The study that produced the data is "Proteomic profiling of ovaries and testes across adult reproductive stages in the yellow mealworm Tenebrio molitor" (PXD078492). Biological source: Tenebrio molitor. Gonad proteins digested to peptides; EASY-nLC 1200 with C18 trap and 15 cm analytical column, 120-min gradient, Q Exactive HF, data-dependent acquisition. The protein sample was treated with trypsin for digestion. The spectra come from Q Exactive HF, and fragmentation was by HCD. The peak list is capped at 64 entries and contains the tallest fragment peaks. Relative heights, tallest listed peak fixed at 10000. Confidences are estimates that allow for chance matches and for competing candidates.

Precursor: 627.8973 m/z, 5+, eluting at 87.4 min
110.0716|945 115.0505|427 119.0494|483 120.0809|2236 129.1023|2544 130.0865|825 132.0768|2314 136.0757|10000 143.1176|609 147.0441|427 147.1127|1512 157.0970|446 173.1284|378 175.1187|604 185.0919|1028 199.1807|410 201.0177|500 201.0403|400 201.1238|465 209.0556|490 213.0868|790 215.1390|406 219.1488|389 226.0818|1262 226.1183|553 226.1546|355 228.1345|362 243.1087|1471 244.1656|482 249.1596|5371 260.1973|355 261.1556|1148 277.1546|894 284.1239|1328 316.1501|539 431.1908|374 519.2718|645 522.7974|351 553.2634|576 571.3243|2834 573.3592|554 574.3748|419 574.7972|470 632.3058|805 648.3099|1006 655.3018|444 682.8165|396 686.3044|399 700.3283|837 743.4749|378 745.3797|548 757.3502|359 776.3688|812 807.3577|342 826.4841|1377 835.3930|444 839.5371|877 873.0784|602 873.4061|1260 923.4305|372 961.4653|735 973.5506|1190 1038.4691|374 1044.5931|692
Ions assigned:
147.11  y1+ +K
261.16  y2+ +N
553.26  y4+ +YE
700.33  y5+ +F
686.30  y10++
807.36  y12++ +EI
757.35  y17+++
873.08  y20+++ +PSY
277.15  b2+ +YI
129.10  y1-H2O+
130.09  y1-NH3+
923.43  y14-H2O++
249.16  a2+
157.10  PS-CO internal
185.09  PS internal
226.12  QP internal
228.13  IN internal
243.11  NQ internal
110.07  immonium H
120.08  immonium F
136.08  immonium Y
873.41  y20+++ isotope
Proposed peptide: YINQPSYYKDHIEIAENYH[+57.0215]FYENK 0.15 or YINQPSYYKDHIEIAE[+57.0215]NYHFYENK 0.05 or YINQPSYYKDH[+57.0215]IEIAENYHFYENK 0.05
Localization is not certain.
Neutral mass: 3134.450 Da